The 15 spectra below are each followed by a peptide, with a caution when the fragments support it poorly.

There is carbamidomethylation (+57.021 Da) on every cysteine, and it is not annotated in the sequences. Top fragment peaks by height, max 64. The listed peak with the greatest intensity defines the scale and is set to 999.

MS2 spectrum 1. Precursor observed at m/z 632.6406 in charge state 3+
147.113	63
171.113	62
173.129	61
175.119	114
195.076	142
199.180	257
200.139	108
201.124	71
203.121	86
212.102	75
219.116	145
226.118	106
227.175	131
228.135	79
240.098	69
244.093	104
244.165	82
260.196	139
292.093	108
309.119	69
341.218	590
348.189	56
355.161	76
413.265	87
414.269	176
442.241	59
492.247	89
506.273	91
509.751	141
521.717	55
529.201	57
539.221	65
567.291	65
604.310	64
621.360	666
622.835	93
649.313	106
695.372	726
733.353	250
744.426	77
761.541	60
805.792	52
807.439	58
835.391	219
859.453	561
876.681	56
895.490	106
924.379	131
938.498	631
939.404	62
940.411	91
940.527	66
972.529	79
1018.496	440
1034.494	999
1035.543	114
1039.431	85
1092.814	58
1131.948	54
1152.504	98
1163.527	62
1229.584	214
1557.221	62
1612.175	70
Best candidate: EHASNEQQLDAVNEAIK
Confidence: high
Competing matches: none in contention
Mods: none
Calculated mass: 1894.9021 Da
Precursor mass error: -1.1 ppm
Intensity explained: 11%
Bonds covered: 6 of 16
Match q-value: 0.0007
Order not fixed by the main ion series: E1-N5, E6-Q8, A11-A15
Annotation:
147.113	63	y1
171.113	62	?
173.129	61	?
175.119	114	?
195.076	142	?
199.180	257	?
200.139	108	?
201.124	71	?
203.121	86	?
212.102	75	?
219.116	145	?
226.118	106	?
227.175	131	?
228.135	79	?
240.098	69	?
244.093	104	?
244.165	82	?
260.196	139	y2
292.093	108	?
309.119	69	?
341.218	590	?
348.189	56	?
355.161	76	?
413.265	87	?
414.269	176	?
442.241	59	?
492.247	89	?
506.273	91	?
509.751	141	?
521.717	55	?
529.201	57	?
539.221	65	b5
567.291	65	?
604.310	64	?
621.360	666	?
622.835	93	?
649.313	106	?
695.372	726	?
733.353	250	?
744.426	77	y7
761.541	60	?
805.792	52	?
807.439	58	?
835.391	219	?
859.453	561	y8
876.681	56	?
895.490	106	?
924.379	131	b8
938.498	631	?
939.404	62	?
940.411	91	?
940.527	66	?
972.529	79	y9
1018.496	440	?
1034.494	999	?
1035.543	114	?
1039.431	85	?
1092.814	58	?
1131.948	54	?
1152.504	98	?
1163.527	62	?
1229.584	214	?
1557.221	62	?
1612.175	70	?

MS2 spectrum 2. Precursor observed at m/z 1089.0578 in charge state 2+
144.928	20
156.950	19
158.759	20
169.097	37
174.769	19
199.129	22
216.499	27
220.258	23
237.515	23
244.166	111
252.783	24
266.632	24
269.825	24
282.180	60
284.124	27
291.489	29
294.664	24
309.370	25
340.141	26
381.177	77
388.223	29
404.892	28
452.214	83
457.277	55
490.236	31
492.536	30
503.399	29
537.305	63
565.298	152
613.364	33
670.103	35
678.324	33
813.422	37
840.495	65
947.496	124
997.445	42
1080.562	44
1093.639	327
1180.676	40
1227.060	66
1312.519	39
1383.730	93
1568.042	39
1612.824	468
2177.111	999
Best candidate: APDPAITESDSPGVGVAGVAAAPK
Confidence: high
Competing matches: none in contention
Mods: none
Calculated mass: 2176.1012 Da
Precursor mass error: -0.1 ppm
Intensity explained: 76%
Bonds covered: 11 of 23
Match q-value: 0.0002
Order not fixed by the main ion series: A1-P2, T7-D10, P12-V14, G15-A17, G18-V19, P23-K24
Annotation:
144.928	20	?
156.950	19	?
158.759	20	?
169.097	37	b2
174.769	19	?
199.129	22	?
216.499	27	?
220.258	23	?
237.515	23	?
244.166	111	y2
252.783	24	?
266.632	24	?
269.825	24	?
282.180	60	int(PAI)
284.124	27	b3
291.489	29	?
294.664	24	?
309.370	25	?
340.141	26	?
381.177	77	b4
388.223	29	?
404.892	28	?
452.214	83	b5
457.277	55	y5
490.236	31	?
492.536	30	?
503.399	29	?
537.305	63	a6
565.298	152	b6
613.364	33	y7
670.103	35	?
678.324	33	?
813.422	37	?
840.495	65	y10
947.496	124	y21^2
997.445	42	b10
1080.562	44	?
1093.639	327	y13
1180.676	40	y14
1227.060	66	?
1312.519	39	?
1383.730	93	?
1568.042	39	?
1612.824	468	y18
2177.111	999	prec

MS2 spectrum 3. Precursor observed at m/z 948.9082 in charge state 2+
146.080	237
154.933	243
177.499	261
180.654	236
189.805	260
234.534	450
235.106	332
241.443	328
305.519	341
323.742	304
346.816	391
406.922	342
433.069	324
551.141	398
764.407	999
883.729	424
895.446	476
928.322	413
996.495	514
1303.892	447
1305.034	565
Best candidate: SAYDSTM[Oxidation]ETMNYAQIR
Confidence: low
Competing matches: none in contention
Annotation:
146.080	237	?
154.933	243	?
177.499	261	?
180.654	236	?
189.805	260	?
234.534	450	?
235.106	332	?
241.443	328	?
305.519	341	?
323.742	304	?
346.816	391	?
406.922	342	?
433.069	324	?
551.141	398	?
764.407	999	y6
883.729	424	?
895.446	476	y7
928.322	413	?
996.495	514	y8
1303.892	447	?
1305.034	565	?

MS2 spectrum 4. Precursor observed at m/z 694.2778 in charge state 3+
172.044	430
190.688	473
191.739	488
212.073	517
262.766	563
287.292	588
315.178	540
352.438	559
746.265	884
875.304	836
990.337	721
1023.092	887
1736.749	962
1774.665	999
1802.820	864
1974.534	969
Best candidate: ERDDDDEDGDGDADGATGKK
Confidence: low
Competing matches: none in contention
Annotation:
172.044	430	?
190.688	473	?
191.739	488	?
212.073	517	?
262.766	563	?
287.292	588	?
315.178	540	?
352.438	559	?
746.265	884	b6
875.304	836	b7
990.337	721	b8
1023.092	887	?
1736.749	962	?
1774.665	999	?
1802.820	864	?
1974.534	969	?

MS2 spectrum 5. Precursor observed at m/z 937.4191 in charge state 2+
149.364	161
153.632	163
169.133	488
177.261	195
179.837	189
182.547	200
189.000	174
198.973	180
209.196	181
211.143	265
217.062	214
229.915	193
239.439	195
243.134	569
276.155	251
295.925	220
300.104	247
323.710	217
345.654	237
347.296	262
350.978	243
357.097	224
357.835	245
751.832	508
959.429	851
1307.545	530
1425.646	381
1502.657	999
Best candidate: IEEPVSMEMDNHLSDK
Confidence: low
Competing matches: none in contention
Annotation:
149.364	161	?
153.632	163	?
169.133	488	?
177.261	195	?
179.837	189	?
182.547	200	?
189.000	174	?
198.973	180	?
209.196	181	?
211.143	265	?
217.062	214	?
229.915	193	?
239.439	195	?
243.134	569	b2
276.155	251	?
295.925	220	?
300.104	247	?
323.710	217	?
345.654	237	?
347.296	262	?
350.978	243	?
357.097	224	?
357.835	245	?
751.832	508	y13^2
959.429	851	y8
1307.545	530	?
1425.646	381	?
1502.657	999	y13

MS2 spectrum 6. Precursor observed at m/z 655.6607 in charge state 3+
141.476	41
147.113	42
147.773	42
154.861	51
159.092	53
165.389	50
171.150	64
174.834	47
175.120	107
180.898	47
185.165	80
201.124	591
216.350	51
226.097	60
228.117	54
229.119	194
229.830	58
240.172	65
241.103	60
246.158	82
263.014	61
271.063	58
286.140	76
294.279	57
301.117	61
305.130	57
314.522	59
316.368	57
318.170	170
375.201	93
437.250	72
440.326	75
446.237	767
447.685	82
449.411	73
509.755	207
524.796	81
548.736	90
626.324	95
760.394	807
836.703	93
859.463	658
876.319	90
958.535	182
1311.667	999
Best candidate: DLMENYQIVVSNLAAER
Confidence: high
Competing matches: none in contention
Mods: none
Calculated mass: 1963.9673 Da
Precursor mass error: -3.6 ppm
Intensity explained: 49%
Bonds covered: 7 of 16
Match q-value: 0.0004
Order not fixed by the main ion series: D1-L2, M3-I8, S11-L13, A15-E16
Annotation:
141.476	41	?
147.113	42	?
147.773	42	?
154.861	51	?
159.092	53	?
165.389	50	?
171.150	64	?
174.834	47	?
175.120	107	y1
180.898	47	?
185.165	80	?
201.124	591	a2
216.350	51	?
226.097	60	?
228.117	54	?
229.119	194	b2
229.830	58	?
240.172	65	?
241.103	60	?
246.158	82	?
263.014	61	?
271.063	58	?
286.140	76	?
294.279	57	?
301.117	61	?
305.130	57	?
314.522	59	?
316.368	57	?
318.170	170	?
375.201	93	y3
437.250	72	?
440.326	75	?
446.237	767	y4
447.685	82	?
449.411	73	?
509.755	207	?
524.796	81	?
548.736	90	?
626.324	95	?
760.394	807	y7
836.703	93	?
859.463	658	y8
876.319	90	?
958.535	182	y9
1311.667	999	?

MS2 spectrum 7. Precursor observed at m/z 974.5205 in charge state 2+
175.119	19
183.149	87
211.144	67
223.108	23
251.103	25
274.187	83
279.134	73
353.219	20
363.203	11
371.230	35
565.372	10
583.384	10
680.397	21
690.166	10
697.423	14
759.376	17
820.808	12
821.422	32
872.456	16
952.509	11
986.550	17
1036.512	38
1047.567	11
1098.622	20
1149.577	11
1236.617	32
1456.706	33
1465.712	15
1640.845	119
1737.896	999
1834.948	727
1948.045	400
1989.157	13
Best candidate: IPPPAMNEIILGANQDVR
Confidence: high
Competing matches: none in contention
Mods: none
Calculated mass: 1947.0248 Da
Precursor mass error: +0.9 ppm
Intensity explained: 71%
Bonds covered: 8 of 17
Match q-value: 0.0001
Order not fixed by the main ion series: P4-E8, G12-D16
Annotation:
175.119	19	y1
183.149	87	a2
211.144	67	b2
223.108	23	?
251.103	25	?
274.187	83	y2
279.134	73	?
353.219	20	?
363.203	11	int(PPPA)
371.230	35	?
565.372	10	?
583.384	10	?
680.397	21	?
690.166	10	?
697.423	14	?
759.376	17	y7
820.808	12	?
821.422	32	?
872.456	16	y8
952.509	11	?
986.550	17	?
1036.512	38	?
1047.567	11	?
1098.622	20	y10
1149.577	11	?
1236.617	32	?
1456.706	33	?
1465.712	15	?
1640.845	119	y15
1737.896	999	y16
1834.948	727	y17
1948.045	400	?
1989.157	13	?

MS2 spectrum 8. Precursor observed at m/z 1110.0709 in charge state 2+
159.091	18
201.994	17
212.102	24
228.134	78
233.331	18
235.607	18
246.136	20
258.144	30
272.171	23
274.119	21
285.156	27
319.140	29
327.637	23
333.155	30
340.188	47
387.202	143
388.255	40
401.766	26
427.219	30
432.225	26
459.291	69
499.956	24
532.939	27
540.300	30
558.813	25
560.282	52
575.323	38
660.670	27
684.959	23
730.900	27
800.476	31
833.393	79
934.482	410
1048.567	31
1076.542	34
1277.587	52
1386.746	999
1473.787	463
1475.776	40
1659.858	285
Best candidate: LNGFQWSPELISSSVDALQK
Confidence: high
Competing matches: none in contention
Mods: none
Calculated mass: 2218.1270 Da
Precursor mass error: +0.1 ppm
Intensity explained: 80%
Bonds covered: 9 of 19
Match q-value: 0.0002
Order not fixed by the main ion series: L1-N2, P8-I11, S12-D16, L18-K20
Annotation:
159.091	18	immonium W
201.994	17	?
212.102	24	?
228.134	78	b2
233.331	18	?
235.607	18	?
246.136	20	?
258.144	30	y2-NH3
272.171	23	?
274.119	21	int(WS)
285.156	27	b3
319.140	29	int(NGF)
327.637	23	?
333.155	30	int(GFQ)
340.188	47	int(PEL)
387.202	143	?
388.255	40	y3
401.766	26	?
427.219	30	int(SPEL)
432.225	26	b4
459.291	69	y4
499.956	24	?
532.939	27	?
540.300	30	int(PELIS)
558.813	25	?
560.282	52	b5
575.323	38	?
660.670	27	?
684.959	23	?
730.900	27	?
800.476	31	?
833.393	79	b7
934.482	410	y9
1048.567	31	?
1076.542	34	?
1277.587	52	?
1386.746	999	y13
1473.787	463	y14
1475.776	40	?
1659.858	285	y15

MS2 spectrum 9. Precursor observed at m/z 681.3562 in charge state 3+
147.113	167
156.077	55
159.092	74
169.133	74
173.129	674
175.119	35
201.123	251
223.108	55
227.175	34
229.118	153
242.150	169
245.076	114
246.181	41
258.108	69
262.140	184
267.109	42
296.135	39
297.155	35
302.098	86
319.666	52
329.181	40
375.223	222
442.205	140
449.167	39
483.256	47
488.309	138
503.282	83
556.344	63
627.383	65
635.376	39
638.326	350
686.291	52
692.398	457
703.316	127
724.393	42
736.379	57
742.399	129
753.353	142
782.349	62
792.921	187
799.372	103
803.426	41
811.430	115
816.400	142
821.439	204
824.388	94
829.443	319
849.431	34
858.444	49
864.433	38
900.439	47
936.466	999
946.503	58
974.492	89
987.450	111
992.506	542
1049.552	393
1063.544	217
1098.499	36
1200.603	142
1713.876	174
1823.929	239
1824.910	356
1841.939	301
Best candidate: SLQELLSAHSLSSWGAEVK
Confidence: very high
Competing matches: none in contention
Mods: none
Calculated mass: 2041.0480 Da
Precursor mass error: -0.6 ppm
Intensity explained: 34%
Bonds covered: 10 of 18
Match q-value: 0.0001
Order not fixed by the main ion series: S1-L2, L6-A8, S10-W14, G15-A16
Annotation:
147.113	167	y1
156.077	55	?
159.092	74	immonium W
169.133	74	?
173.129	674	a2
175.119	35	?
201.123	251	b2
223.108	55	?
227.175	34	?
229.118	153	?
242.150	169	?
245.076	114	?
246.181	41	y2
258.108	69	int(GAE)
262.140	184	?
267.109	42	?
296.135	39	int(SAH)
297.155	35	?
302.098	86	?
319.666	52	?
329.181	40	b3
375.223	222	y3
442.205	140	?
449.167	39	?
483.256	47	?
488.309	138	?
503.282	83	y5
556.344	63	?
627.383	65	?
635.376	39	?
638.326	350	?
686.291	52	?
692.398	457	?
703.316	127	?
724.393	42	?
736.379	57	y14^2
742.399	129	?
753.353	142	?
782.349	62	?
792.921	187	y15^2
799.372	103	?
803.426	41	?
811.430	115	?
816.400	142	?
821.439	204	?
824.388	94	?
829.443	319	?
849.431	34	?
858.444	49	?
864.433	38	?
900.439	47	?
936.466	999	?
946.503	58	?
974.492	89	?
987.450	111	?
992.506	542	?
1049.552	393	?
1063.544	217	y10
1098.499	36	?
1200.603	142	y11
1713.876	174	y16
1823.929	239	y17-H2O
1824.910	356	y17-NH3
1841.939	301	y17
Probably co-isolated: KLGGSLADSYLDEGFLLDK [z=3] - 262.140 -> y2, 488.309 -> y4, 556.344 -> b6, 627.383 -> b7, 635.376 -> y5, 692.398 -> y6, 821.439 -> y7, 829.443 -> b9, 936.466 -> y8, 992.506 -> b10, 1049.552 -> y9

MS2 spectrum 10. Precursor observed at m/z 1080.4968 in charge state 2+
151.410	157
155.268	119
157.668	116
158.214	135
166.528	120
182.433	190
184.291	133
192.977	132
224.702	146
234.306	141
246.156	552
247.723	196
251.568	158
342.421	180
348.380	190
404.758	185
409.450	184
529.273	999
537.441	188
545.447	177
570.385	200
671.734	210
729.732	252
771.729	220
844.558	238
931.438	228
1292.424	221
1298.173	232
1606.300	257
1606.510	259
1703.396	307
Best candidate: EPLLSSSENGTGGAEMAPADAR
Confidence: low
Competing matches: none in contention
Annotation:
151.410	157	?
155.268	119	?
157.668	116	?
158.214	135	?
166.528	120	?
182.433	190	?
184.291	133	?
192.977	132	?
224.702	146	?
234.306	141	?
246.156	552	y2
247.723	196	?
251.568	158	?
342.421	180	?
348.380	190	?
404.758	185	?
409.450	184	?
529.273	999	y5
537.441	188	?
545.447	177	?
570.385	200	?
671.734	210	?
729.732	252	?
771.729	220	?
844.558	238	?
931.438	228	y9
1292.424	221	?
1298.173	232	?
1606.300	257	?
1606.510	259	?
1703.396	307	?

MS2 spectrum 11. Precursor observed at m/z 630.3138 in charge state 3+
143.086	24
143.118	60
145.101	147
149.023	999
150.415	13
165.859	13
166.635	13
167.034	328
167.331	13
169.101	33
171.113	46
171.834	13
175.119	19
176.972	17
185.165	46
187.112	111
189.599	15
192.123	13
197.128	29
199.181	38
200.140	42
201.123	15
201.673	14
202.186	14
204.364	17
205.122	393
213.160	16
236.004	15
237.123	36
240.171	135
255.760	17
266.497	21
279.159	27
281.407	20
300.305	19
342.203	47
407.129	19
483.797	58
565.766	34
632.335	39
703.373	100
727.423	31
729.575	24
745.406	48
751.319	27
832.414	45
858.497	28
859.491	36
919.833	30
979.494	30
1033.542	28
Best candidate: VLELEPDNFEATNELR
Confidence: high
Competing matches: none in contention
Mods: none
Calculated mass: 1887.9214 Da
Precursor mass error: -1.0 ppm
Intensity explained: 10%
Bonds covered: 7 of 15
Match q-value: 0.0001
Order not fixed by the main ion series: V1-L2, L4-N8, T12-L15
Annotation:
143.086	24	?
143.118	60	?
145.101	147	?
149.023	999	?
150.415	13	?
165.859	13	?
166.635	13	?
167.034	328	?
167.331	13	?
169.101	33	?
171.113	46	?
171.834	13	?
175.119	19	y1
176.972	17	?
185.165	46	a2
187.112	111	?
189.599	15	?
192.123	13	?
197.128	29	?
199.181	38	?
200.140	42	?
201.123	15	?
201.673	14	?
202.186	14	?
204.364	17	?
205.122	393	?
213.160	16	b2
236.004	15	?
237.123	36	?
240.171	135	?
255.760	17	?
266.497	21	?
279.159	27	?
281.407	20	?
300.305	19	?
342.203	47	b3
407.129	19	?
483.797	58	?
565.766	34	?
632.335	39	y5
703.373	100	y6
727.423	31	?
729.575	24	?
745.406	48	?
751.319	27	?
832.414	45	y7
858.497	28	?
859.491	36	?
919.833	30	?
979.494	30	y8
1033.542	28	?

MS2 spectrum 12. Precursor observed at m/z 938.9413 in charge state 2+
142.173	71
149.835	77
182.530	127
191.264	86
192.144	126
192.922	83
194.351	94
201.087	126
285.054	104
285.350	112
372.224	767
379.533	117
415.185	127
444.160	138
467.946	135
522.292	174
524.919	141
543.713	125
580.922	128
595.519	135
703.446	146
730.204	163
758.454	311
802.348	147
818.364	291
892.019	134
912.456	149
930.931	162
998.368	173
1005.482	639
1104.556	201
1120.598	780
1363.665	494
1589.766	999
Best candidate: AESPETSAVESTQSTPQK
Confidence: high
Competing matches: none in contention
Mods: none
Calculated mass: 1875.8698 Da
Precursor mass error: -0.9 ppm
Intensity explained: 43%
Bonds covered: 6 of 17
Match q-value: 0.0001
Order not fixed by the main ion series: A1-E2, P4-E5, T6-A8, E10-T15, P16-K18
Annotation:
142.173	71	?
149.835	77	?
182.530	127	?
191.264	86	?
192.144	126	?
192.922	83	?
194.351	94	?
201.087	126	b2
285.054	104	?
285.350	112	?
372.224	767	y3
379.533	117	?
415.185	127	int(SPET)
444.160	138	?
467.946	135	?
522.292	174	?
524.919	141	?
543.713	125	?
580.922	128	?
595.519	135	?
703.446	146	?
730.204	163	?
758.454	311	?
802.348	147	?
818.364	291	?
892.019	134	?
912.456	149	?
930.931	162	?
998.368	173	?
1005.482	639	y9
1104.556	201	y10
1120.598	780	?
1363.665	494	y13
1589.766	999	y15

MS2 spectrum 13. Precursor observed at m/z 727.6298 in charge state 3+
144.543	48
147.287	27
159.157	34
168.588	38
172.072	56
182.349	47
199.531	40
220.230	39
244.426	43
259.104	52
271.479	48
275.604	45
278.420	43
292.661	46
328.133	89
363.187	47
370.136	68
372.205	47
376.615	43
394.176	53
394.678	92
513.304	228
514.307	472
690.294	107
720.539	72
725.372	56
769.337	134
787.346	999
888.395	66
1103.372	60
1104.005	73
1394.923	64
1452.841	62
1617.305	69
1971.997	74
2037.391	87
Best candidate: GNSELSEAENM[Oxidation]DTPPDDESK
Confidence: high
Competing matches: none in contention
Mods: oxidation on M11
Calculated mass: 2179.8699 Da
Precursor mass error: -1.1 ppm
Intensity explained: 43%
Bonds covered: 6 of 19
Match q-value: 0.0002
Order not fixed by the main ion series: G1-N2, E4-D12, P15-D17, E18-K20
Annotation:
144.543	48	?
147.287	27	?
159.157	34	?
168.588	38	?
172.072	56	b2
182.349	47	?
199.531	40	?
220.230	39	?
244.426	43	?
259.104	52	b3
271.479	48	?
275.604	45	?
278.420	43	?
292.661	46	?
328.133	89	?
363.187	47	y3
370.136	68	b4-H2O
372.205	47	?
376.615	43	?
394.176	53	y7^2
394.678	92	?
513.304	228	?
514.307	472	?
690.294	107	y6
720.539	72	?
725.372	56	?
769.337	134	y7-H2O
787.346	999	y7
888.395	66	y8
1103.372	60	?
1104.005	73	?
1394.923	64	?
1452.841	62	?
1617.305	69	?
1971.997	74	?
2037.391	87	?

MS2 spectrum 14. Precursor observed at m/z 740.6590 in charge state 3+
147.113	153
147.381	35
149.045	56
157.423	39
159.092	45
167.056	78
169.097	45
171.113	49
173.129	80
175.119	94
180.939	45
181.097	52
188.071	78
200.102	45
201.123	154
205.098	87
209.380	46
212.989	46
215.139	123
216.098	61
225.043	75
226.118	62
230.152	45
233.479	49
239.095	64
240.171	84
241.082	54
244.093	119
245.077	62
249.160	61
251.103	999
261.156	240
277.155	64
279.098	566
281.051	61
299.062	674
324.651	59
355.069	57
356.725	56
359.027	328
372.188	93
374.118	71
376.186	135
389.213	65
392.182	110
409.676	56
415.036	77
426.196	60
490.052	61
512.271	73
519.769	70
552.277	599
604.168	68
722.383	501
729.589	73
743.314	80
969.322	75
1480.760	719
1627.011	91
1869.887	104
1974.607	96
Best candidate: DYLDFLDDEEDQGIYQNK
Confidence: high
Competing matches: none in contention
Mods: none
Calculated mass: 2218.9542 Da
Precursor mass error: +0.4 ppm
Intensity explained: 42%
Bonds covered: 7 of 17
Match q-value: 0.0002
Order not fixed by the main ion series: D1-Y2, D4-Q12, G13-I14
Annotation:
147.113	153	y1
147.381	35	?
149.045	56	?
157.423	39	?
159.092	45	?
167.056	78	?
169.097	45	?
171.113	49	?
173.129	80	?
175.119	94	?
180.939	45	?
181.097	52	?
188.071	78	?
200.102	45	?
201.123	154	?
205.098	87	?
209.380	46	?
212.989	46	?
215.139	123	?
216.098	61	?
225.043	75	?
226.118	62	?
230.152	45	?
233.479	49	?
239.095	64	?
240.171	84	?
241.082	54	?
244.093	119	?
245.077	62	?
249.160	61	?
251.103	999	a2
261.156	240	y2
277.155	64	?
279.098	566	b2
281.051	61	?
299.062	674	?
324.651	59	?
355.069	57	?
356.725	56	?
359.027	328	?
372.188	93	y3-NH3
374.118	71	int(DEE)
376.186	135	int(LDF)
389.213	65	y3
392.182	110	b3
409.676	56	?
415.036	77	?
426.196	60	?
490.052	61	?
512.271	73	?
519.769	70	?
552.277	599	y4
604.168	68	?
722.383	501	y6
729.589	73	?
743.314	80	?
969.322	75	?
1480.760	719	?
1627.011	91	?
1869.887	104	?
1974.607	96	?

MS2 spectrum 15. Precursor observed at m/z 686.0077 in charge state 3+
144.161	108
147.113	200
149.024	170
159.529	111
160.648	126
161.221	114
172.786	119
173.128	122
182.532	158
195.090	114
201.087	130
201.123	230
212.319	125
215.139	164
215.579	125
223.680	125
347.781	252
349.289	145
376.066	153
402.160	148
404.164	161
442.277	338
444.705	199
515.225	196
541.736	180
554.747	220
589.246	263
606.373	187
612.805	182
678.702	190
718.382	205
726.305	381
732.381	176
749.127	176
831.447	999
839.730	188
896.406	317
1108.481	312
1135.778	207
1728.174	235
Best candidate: HSAVSEDVAETVVEEVVEK
Confidence: high
Competing matches: none in contention
Mods: none
Calculated mass: 2055.0008 Da
Precursor mass error: +0.2 ppm
Intensity explained: 32%
Bonds covered: 5 of 18
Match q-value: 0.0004
Order not fixed by the main ion series: H1-D7, V8-A9, E10-V12, E14-E18
Annotation:
144.161	108	?
147.113	200	y1
149.024	170	?
159.529	111	?
160.648	126	?
161.221	114	?
172.786	119	?
173.128	122	?
182.532	158	?
195.090	114	?
201.087	130	?
201.123	230	?
212.319	125	?
215.139	164	?
215.579	125	?
223.680	125	?
347.781	252	?
349.289	145	?
376.066	153	?
402.160	148	?
404.164	161	?
442.277	338	?
444.705	199	?
515.225	196	?
541.736	180	?
554.747	220	b11-H2O^2
589.246	263	?
606.373	187	?
612.805	182	?
678.702	190	?
718.382	205	?
726.305	381	b7
732.381	176	y6
749.127	176	?
831.447	999	y7
839.730	188	?
896.406	317	b9
1108.481	312	b11-H2O
1135.778	207	?
1728.174	235	?

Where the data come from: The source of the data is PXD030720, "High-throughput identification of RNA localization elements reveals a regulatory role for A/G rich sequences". Sample from Mus musculus. The study identifies RNA sequence elements in mouse 3′ UTRs that direct transcripts to neurites, using a massively parallel reporter assay in neuronal cell lines. Proteins binding the identified localization elements were found by pull-down with desthiobiotinylated RNA probes from lysates of differentiated CAD or N2a cells, followed by LC-MS/MS. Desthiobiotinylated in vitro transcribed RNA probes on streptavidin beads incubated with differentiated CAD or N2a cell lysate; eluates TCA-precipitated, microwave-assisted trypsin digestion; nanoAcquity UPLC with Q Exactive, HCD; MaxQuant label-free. Digestion was done with trypsin. Acquisition instrument: Q Exactive HF. Fragment m/z values are singly charged equivalents where a charge could be assigned, and as recorded otherwise.